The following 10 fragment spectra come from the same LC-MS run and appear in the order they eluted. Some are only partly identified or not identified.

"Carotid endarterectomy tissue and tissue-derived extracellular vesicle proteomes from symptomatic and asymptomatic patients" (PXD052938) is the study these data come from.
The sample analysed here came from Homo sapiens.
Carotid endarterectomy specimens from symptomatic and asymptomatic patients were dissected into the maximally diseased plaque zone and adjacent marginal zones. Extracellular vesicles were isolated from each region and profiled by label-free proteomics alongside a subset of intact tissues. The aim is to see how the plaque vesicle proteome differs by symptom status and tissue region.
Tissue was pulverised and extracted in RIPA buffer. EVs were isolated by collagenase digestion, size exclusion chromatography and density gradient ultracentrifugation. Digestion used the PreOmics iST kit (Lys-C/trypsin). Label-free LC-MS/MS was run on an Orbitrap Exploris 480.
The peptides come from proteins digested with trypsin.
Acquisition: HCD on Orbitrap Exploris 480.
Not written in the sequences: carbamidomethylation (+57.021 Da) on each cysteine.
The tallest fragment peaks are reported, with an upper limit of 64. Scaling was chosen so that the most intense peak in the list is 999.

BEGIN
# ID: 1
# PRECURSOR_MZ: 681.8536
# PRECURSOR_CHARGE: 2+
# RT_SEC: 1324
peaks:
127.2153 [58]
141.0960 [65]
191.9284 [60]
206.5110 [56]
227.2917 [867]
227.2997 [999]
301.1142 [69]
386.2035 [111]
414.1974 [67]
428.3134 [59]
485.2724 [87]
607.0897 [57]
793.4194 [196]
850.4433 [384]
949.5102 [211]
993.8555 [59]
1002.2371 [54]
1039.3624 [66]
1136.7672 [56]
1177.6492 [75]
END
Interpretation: GEGGIVGPQGPP(ox)GPK, 0.35
Fragment annotation: 301.1142 is b4, 386.2035 is a5, 414.1974 is b5, 793.4194 is y8, 850.4433 is y9, 949.5102 is y10

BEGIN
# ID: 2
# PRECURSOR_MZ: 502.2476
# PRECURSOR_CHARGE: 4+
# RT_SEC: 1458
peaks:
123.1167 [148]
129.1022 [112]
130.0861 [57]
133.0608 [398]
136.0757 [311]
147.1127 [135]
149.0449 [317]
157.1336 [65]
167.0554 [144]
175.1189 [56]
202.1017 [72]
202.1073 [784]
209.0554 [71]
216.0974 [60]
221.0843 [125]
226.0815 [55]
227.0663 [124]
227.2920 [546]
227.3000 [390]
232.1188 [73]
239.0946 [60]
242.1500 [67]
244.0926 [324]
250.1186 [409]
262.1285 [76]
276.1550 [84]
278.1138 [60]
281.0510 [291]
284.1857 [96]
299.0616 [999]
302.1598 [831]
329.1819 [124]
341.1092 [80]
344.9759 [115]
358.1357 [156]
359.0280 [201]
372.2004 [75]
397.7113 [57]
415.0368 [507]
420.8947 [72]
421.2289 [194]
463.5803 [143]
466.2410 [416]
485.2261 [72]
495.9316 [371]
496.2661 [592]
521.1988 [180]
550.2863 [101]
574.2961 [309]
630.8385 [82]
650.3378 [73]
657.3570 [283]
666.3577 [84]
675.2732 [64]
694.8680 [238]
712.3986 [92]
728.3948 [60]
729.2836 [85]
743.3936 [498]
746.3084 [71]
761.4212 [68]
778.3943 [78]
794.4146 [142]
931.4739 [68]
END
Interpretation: NTSLDQNSSKHGAISSGFR, 0.80
Fragment annotation: 175.1189 is y1, 216.0974 is b2, 397.7113 is y8(2+), 466.2410 is y4, 666.3577 is y6, 794.4146 is y8, 931.4739 is y9

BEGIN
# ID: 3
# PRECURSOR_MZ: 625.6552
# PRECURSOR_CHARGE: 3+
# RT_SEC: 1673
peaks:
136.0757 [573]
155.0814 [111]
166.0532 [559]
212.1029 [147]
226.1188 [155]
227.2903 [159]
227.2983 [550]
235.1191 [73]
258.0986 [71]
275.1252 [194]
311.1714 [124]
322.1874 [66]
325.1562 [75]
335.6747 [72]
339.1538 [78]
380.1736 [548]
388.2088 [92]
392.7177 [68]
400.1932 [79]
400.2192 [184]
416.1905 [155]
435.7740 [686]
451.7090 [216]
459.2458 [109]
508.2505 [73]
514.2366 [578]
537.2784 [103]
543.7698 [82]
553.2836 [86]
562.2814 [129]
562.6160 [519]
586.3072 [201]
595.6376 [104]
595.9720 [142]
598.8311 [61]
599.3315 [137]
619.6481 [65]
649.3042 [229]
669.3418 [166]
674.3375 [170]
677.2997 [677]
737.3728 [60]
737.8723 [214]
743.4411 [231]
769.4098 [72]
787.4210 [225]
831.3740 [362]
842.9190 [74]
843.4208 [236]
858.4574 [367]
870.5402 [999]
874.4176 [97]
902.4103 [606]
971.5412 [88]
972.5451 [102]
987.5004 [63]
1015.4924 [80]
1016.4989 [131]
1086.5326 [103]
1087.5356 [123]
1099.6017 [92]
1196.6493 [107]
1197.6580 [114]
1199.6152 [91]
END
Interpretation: SRAFSESHISLAPQSTR isolated at M+1, 0.20; else QTVAHHNLLGQETRDR, 0.05
More than one peptide fits the precursor and some of the fragments.
Fragment annotation (best match): 451.7090 is b8(2+), 508.2505 is b9(2+), 619.6481 is precursor-NH3(3+), 874.4176 is a8, 902.4103 is b8, 972.5451 is y9, 987.5004 is a9, 1015.4924 is b9, 1016.4989 is b9 iso1

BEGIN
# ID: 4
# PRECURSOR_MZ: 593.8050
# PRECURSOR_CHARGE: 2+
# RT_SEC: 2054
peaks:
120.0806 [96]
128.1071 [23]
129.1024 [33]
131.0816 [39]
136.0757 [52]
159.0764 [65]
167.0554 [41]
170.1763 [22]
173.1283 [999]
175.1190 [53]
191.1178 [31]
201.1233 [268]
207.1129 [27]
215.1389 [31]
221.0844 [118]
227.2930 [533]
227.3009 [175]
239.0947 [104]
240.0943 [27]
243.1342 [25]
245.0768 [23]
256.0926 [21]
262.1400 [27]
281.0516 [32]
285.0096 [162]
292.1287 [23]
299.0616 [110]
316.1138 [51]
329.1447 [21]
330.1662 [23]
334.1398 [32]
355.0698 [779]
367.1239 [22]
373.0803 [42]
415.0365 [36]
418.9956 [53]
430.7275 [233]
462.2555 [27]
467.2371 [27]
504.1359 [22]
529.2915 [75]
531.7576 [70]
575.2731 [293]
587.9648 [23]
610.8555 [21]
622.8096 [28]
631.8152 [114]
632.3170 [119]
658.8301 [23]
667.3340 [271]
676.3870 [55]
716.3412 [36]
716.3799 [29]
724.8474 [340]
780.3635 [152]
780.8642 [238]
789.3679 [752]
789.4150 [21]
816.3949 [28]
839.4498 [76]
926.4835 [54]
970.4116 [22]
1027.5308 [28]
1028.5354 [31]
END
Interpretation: SATSYTLSLDK isolated at M+1, 0.90
Elemental formula: C51H84N12O20
Bonds covered: 6 of 10
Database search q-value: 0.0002
Fragment annotation: 129.1024 is y1-H2O, 131.0816 is a2, 136.0757 is immonium Y, 159.0764 is b2, 262.1400 is y2, 329.1447 is b4-H2O, 462.2555 is y4, 676.3870 is y6, 839.4498 is y7, 926.4835 is y8, 1027.5308 is y9, 1028.5354 is y9 iso1

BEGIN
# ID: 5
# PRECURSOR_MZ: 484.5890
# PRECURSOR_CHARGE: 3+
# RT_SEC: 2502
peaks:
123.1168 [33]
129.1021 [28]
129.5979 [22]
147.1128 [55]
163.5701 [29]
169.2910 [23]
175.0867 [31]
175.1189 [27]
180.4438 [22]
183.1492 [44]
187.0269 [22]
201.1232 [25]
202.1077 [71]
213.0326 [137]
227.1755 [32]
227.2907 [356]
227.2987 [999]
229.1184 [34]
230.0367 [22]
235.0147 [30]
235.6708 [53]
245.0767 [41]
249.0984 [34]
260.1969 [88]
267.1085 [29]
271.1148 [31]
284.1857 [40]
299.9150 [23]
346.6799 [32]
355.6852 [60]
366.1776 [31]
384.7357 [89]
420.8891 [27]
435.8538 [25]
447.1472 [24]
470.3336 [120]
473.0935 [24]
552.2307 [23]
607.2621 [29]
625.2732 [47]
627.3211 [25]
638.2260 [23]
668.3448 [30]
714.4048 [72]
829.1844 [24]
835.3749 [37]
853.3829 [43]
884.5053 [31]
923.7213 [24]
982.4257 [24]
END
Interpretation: VEHW(ox)GLDEPLLK, 0.75
Fragment annotation: 129.1021 is y1-H2O, 147.1128 is y1, 201.1232 is a2, 229.1184 is b2, 235.6708 is y4(2+), 260.1969 is y2, 366.1776 is b3, 470.3336 is y4, 607.2621 is b5-H2O, 625.2732 is b5, 714.4048 is y6, 835.3749 is b7-H2O, 853.3829 is b7, 884.5053 is y8, 982.4257 is b8

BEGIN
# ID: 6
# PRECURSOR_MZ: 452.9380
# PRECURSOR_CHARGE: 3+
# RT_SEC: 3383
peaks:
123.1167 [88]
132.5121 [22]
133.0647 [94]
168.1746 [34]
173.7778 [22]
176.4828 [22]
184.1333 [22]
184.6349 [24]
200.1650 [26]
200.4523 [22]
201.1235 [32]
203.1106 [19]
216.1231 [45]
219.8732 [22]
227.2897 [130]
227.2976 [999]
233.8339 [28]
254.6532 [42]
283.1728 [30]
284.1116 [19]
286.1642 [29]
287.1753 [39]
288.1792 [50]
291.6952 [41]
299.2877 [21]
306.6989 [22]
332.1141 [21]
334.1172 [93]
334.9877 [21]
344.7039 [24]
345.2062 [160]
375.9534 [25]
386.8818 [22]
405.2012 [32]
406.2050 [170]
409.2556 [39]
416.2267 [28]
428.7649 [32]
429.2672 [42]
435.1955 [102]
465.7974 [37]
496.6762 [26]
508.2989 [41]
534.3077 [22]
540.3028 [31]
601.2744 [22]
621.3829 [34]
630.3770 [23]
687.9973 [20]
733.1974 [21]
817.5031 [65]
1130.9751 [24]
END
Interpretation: PSLELPVLHVPR, 0.70
Fragment annotation: 254.6532 is y4(2+), 409.2556 is y7(2+), 465.7974 is y8(2+), 508.2989 is y4, 540.3028 is b5, 621.3829 is y5, 630.3770 is y11(2+), 817.5031 is y7

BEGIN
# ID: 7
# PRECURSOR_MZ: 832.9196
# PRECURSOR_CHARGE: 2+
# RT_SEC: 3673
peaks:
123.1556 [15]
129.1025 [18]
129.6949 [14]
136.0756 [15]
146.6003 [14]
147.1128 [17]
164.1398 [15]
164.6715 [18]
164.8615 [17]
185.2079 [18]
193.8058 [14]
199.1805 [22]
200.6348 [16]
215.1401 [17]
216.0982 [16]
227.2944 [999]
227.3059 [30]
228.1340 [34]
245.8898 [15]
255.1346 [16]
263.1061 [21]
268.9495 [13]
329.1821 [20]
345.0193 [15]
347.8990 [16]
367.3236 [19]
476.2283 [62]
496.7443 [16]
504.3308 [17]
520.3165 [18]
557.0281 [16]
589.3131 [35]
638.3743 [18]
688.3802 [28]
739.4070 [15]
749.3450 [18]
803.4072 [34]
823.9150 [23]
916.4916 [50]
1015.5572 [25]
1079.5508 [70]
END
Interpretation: INTQEYLDVLGRP(ox)M, 0.80; else INTQEYLDVLGRPM(ox), 0.20
The fragments leave the site open.
Fragment annotation (best match): 136.0756 is immonium Y, 228.1340 is b2, 263.1061 is y2, 329.1821 is b3, 476.2283 is y4, 589.3131 is y5, 688.3802 is y6, 749.3450 is b6, 803.4072 is y7, 823.9150 is precursor-H2O(2+), 916.4916 is y8, 1079.5508 is y9

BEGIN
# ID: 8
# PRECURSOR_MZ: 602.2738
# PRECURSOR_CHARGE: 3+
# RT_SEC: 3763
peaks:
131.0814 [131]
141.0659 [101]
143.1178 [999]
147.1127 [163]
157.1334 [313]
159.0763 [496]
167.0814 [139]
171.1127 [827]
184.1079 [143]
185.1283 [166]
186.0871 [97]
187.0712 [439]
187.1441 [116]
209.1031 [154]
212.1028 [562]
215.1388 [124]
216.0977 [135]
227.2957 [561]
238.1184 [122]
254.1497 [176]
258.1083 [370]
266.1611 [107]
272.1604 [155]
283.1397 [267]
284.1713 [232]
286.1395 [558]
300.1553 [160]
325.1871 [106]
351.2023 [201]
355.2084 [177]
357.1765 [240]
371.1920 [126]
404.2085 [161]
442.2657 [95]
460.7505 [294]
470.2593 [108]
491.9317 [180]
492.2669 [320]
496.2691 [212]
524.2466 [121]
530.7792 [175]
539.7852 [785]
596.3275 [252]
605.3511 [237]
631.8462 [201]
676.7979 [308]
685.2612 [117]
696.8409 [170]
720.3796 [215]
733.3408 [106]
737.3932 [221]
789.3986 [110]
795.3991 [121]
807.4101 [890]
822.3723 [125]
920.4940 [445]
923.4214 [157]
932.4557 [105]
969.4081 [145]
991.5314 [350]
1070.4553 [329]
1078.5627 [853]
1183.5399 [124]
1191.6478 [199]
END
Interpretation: none found

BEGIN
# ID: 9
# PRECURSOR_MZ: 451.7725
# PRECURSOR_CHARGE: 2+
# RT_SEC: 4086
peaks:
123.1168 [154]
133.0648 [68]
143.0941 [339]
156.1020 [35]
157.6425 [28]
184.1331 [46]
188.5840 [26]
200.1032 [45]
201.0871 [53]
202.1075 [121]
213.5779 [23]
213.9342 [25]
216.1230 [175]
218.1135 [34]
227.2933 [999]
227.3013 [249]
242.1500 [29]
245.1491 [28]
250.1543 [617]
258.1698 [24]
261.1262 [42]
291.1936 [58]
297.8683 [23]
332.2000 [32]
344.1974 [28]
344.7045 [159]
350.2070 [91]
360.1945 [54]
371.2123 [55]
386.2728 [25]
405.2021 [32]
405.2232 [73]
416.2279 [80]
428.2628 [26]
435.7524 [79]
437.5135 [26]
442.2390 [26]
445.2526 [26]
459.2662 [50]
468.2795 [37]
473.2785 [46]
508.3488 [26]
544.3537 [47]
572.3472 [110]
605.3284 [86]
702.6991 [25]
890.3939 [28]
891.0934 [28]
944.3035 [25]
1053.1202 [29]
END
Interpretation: M(ox)LVVLLQA, 0.85
Elemental formula: C41H75N9O11S
Bonds covered: 5 of 7
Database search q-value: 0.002
Cleavage: one end was not made by the enzyme
Fragment annotation: 200.1032 is y2-H2O, 201.0871 is y2-NH3, 218.1135 is y2, 261.1262 is b2, 332.2000 is a3, 360.1945 is b3, 459.2662 is b4, 508.3488 is b5-CH4SO, 544.3537 is a5, 572.3472 is b5

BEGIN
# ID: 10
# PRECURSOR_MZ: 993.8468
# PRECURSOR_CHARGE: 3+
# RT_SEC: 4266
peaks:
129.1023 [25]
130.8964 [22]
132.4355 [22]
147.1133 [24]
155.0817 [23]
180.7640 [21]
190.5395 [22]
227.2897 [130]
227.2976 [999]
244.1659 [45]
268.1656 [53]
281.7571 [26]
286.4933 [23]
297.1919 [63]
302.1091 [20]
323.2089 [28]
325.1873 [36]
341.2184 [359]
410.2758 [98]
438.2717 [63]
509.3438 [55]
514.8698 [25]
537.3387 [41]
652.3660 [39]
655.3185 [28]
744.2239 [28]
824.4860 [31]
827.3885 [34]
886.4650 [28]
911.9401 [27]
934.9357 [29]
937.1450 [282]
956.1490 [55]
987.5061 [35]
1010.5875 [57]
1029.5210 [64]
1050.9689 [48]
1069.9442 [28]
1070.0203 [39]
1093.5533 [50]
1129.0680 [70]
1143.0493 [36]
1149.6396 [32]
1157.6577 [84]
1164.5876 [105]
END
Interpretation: LGPGLVDAAQARPSDN(deam)CVFSVELQLPPK, 0.90
Elemental formula: C131H211N35O42S
Bonds covered: 18 of 27
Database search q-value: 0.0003
Fragment annotation: 129.1023 is y1-H2O, 147.1133 is y1, 244.1659 is y2, 268.1656 is b3, 297.1919 is a4, 323.2089 is y3-H2O, 325.1873 is b4, 341.2184 is y3, 410.2758 is a5, 438.2717 is b5, 509.3438 is a6, 537.3387 is b6, 652.3660 is b7, 824.4860 is y7, 911.9401 is b18(2+), 937.1450 is y26(3+), 956.1490 is y27(3+), 1010.5875 is y9, 1029.5210 is y18(2+), 1070.0203 is b21-NH3(2+), 1093.5533 is y19(2+), 1129.0680 is y20(2+), 1143.0493 is b22(2+), 1149.6396 is b12, 1157.6577 is y10, 1164.5876 is y21(2+)